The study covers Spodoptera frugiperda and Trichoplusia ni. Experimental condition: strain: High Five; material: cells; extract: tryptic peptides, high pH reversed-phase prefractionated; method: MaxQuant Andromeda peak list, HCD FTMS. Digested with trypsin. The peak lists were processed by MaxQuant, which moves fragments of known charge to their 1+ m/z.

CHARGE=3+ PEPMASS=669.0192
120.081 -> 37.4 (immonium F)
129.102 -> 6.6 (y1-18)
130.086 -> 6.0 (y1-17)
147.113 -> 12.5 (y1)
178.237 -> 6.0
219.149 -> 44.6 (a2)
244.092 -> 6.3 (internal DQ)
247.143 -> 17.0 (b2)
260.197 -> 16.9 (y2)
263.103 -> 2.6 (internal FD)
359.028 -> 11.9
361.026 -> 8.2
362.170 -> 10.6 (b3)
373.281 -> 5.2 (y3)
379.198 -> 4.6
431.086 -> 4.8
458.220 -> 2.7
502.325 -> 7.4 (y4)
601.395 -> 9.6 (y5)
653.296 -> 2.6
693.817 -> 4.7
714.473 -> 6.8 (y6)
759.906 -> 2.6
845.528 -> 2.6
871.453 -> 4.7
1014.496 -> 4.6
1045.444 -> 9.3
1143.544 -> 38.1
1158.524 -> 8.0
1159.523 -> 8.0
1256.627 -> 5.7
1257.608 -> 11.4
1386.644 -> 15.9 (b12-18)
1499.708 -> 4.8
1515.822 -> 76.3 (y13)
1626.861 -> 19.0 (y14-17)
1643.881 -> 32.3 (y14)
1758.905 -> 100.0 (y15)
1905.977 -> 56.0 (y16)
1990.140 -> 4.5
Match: VFDQPSRNESMIVEIIK
Match probability: 99%
Mods: none; Error: +0.4 ppm; Explained intensity: 77%; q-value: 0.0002; Source protein: 5'-3' exoribonuclease 1 (LOC113502334, A0A7E5WHN5); Location: 683-699; Organism: Trichoplusia ni; Stretches of unproven order: P5-M11